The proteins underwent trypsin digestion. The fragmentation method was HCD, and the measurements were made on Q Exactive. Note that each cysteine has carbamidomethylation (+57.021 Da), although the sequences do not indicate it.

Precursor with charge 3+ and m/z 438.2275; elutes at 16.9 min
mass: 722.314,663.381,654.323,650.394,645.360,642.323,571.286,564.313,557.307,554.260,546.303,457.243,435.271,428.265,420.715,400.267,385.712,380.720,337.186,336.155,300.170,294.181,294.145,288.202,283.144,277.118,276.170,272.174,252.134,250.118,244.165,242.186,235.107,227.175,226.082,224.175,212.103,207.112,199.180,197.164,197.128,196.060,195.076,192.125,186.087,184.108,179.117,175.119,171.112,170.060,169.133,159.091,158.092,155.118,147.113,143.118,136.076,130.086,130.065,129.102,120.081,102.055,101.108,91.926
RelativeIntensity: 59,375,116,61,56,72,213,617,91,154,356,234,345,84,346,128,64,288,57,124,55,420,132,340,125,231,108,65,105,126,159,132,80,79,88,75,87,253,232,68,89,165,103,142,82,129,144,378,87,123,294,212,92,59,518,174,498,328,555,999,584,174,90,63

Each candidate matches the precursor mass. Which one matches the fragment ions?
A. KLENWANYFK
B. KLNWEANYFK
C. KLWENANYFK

Final answer: C, KLWENANYFK. Matched b and y ions stand at 6 for A, 6 for B and 8 for C.

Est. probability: 99%
Peak labels:
147.113 y1
294.181 y2
457.243 y3
571.286 y4
642.323 y5
242.186 b2
428.265 b3
557.307 b4
129.102 y1-H2O
130.086 y1-NH3
276.170 y2-H2O
554.260 y4-NH3
224.175 b2-H2O
654.323 b5-NH3
101.108 a1
400.267 a3
102.055 imm. E
120.081 imm. F
136.076 imm. Y
159.091 imm. W